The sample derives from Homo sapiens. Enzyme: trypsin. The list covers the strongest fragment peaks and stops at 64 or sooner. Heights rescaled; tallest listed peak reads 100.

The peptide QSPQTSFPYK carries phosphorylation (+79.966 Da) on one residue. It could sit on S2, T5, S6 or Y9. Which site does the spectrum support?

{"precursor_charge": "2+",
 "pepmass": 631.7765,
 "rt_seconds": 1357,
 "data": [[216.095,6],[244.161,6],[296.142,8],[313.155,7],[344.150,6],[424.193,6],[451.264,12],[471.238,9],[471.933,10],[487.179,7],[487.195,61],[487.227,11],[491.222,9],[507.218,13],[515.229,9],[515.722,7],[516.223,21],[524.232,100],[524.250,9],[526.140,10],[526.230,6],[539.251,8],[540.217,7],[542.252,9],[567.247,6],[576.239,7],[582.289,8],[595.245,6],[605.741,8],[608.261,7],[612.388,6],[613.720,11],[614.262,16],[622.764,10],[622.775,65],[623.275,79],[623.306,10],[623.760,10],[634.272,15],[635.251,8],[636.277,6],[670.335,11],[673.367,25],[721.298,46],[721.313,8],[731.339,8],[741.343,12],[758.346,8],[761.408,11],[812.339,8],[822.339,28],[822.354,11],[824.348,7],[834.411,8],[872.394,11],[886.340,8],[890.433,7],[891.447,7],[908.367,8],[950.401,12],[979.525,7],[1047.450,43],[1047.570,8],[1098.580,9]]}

Y9 accounts for y3 at 487.195 and y4 at 634.272, which S6 cannot do. The modification must be on Y9, not on T5, to fit y3 at 487.195, y4 at 634.272 and y5 at 721.298. Take y3 at 487.195, y8 2+ at 524.232 and y5 at 721.298: this evidence fits Y9 and not S2. Y9 is the modified position, so the peptide reads QSPQTSFPY(+79.97)K.

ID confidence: 99%
Marked peaks: b2 = 216.095 | b3 = 313.155 | y3 = 487.195 | y8-H2O 2+ = 515.229 | y8-NH3 2+ = 515.722 | y8 2+ = 524.232 | b5-H2O = 524.250 | b5 = 542.252 | precursor-H2O 2+ = 622.775 | precursor-NH3 2+ = 623.275 | y4 = 634.272 | y5 = 721.298 | b7-H2O = 758.346 | y6 = 822.339 | y7 = 950.401 | y8 = 1047.450